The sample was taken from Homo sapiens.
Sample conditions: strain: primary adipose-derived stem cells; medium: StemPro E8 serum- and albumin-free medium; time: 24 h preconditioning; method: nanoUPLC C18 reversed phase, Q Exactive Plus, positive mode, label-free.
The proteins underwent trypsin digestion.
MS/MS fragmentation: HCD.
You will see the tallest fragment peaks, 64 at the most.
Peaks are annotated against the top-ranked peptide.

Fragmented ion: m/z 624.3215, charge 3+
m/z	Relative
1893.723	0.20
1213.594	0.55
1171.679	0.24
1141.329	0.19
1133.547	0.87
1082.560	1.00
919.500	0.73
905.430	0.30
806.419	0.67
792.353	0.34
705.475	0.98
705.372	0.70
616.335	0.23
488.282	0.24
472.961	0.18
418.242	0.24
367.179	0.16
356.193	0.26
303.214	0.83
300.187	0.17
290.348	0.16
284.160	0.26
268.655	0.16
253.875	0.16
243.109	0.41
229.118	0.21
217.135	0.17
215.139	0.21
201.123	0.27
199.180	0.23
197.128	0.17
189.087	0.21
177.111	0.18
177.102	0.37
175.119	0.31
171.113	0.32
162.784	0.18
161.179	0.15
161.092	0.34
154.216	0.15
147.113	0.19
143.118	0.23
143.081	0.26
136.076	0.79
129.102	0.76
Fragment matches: 136.076 [Y immonium]; 143.118 [int IG-CO]; 161.092 [a2+]; 171.113 [int IG]; 175.119 [y1+]; 189.087 [b2+]; 197.128 [int TI-H2O]; 215.139 [int TI]; 243.109 [int GGQ]; 284.160 [b3-H2O+]; 303.214 [y2+]; 356.193 [int IGGQ]; 418.242 [y3+]; 705.372 [y6+]; 806.419 [y7+]; 919.500 [y8+]; 1082.560 [y9+]
Ranking:
1) STIGGQIMYLTGMVDKR at M+1 (prob. 85%)
Mods: none; Molecular formula: C80H136N22O25S2; Calculated mass: 1868.9488 Da; Intensity explained: 48%; Bond coverage: 8 of 16; Protein match: Eukaryotic peptide chain release factor GTP-binding subunit ERF3A (GSPT1, P15170); Protein's organism: Homo sapiens; Measured neutral mass: 1869.943 Da (M+1 peak); Residues whose order the peaks leave open: S1-T2, I3-M8, G12-V14